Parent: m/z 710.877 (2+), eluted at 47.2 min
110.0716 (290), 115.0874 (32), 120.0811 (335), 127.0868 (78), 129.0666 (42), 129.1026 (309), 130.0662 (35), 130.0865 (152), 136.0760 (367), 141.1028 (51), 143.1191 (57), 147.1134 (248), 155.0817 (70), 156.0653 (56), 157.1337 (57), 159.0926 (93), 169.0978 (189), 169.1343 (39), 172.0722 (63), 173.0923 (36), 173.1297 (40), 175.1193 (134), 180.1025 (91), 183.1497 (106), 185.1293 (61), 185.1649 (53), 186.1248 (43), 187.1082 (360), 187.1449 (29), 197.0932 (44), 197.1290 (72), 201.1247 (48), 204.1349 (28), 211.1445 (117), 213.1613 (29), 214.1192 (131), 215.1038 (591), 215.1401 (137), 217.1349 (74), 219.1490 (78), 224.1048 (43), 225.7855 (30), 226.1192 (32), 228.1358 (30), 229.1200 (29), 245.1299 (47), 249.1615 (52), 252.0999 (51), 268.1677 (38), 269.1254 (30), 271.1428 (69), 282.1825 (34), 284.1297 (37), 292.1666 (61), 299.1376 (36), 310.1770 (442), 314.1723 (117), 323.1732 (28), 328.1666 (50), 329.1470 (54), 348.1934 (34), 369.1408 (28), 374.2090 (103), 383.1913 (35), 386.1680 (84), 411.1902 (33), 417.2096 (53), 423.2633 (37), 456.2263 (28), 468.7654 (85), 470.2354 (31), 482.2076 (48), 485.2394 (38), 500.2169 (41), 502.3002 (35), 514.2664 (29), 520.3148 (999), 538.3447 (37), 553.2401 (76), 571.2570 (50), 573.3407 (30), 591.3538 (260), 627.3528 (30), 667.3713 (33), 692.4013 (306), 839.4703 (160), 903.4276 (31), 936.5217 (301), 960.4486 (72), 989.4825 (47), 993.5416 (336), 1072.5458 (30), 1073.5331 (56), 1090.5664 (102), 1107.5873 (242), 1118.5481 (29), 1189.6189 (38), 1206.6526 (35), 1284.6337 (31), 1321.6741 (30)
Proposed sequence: VDVNGPFTAPIYK
Posterior probability: 99%
Runners-up: none in contention
Elemental formula: C67H101N15O19
Monoisotopic mass: 1419.7398 Da
Explained intensity: 73%
Cleavages seen: 12 of 12
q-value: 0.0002
Observed mass: 1419.739 Da
Identified fragments: imm(F) at 120.0811, int. GP-28 at 127.0868, y1-18 at 129.1026, y1-17 at 130.0865, imm(Y) at 136.0760, int. AP-28 at 141.1028, y1 at 147.1134, int. GP at 155.0817, int. AP at 169.0978, int. NG at 172.0722, int. TA at 173.0923, int. PI-28 at 183.1497, int. VN-28 at 186.1248, a2 at 187.1082, b2-18 at 197.0932, int. PI at 211.1445, int. VN at 214.1192, b2 at 215.1038, int. PF-28 at 217.1349, int. PF at 245.1299, int. NGP at 269.1254, int. VNG at 271.1428, int. API at 282.1825, y2-18 at 292.1666, y2 at 310.1770, b3 at 314.1723, int. DVN at 329.1470, int. PIY at 374.2090, int. DVNG at 386.1680, b4-17 at 411.1902, y3 at 423.2633, y8^2 at 468.7654, b5 at 485.2394, int. PFTAP at 514.2664, y4 at 520.3148, y5 at 591.3538, int. PFTAPI at 627.3528, y6 at 692.4013, y7 at 839.4703, y8 at 936.5217, y9 at 993.5416, y10-17 at 1090.5664, y10 at 1107.5873, y11-17 at 1189.6189, y11 at 1206.6526, y12 at 1321.6741

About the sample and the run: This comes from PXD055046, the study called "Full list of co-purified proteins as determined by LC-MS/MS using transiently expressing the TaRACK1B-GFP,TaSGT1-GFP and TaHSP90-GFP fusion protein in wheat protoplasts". The sample under study is from Triticum aestivum. Sample details: material: protoplasts; genotype: transient expression of TaSGT1-GFP; treatment: bait TaSGT1-GFP; time: 16 h after transfection; extract: immunoprecipitation eluate. The enzyme used for digestion was trypsin. Fragmentation was done with HCD.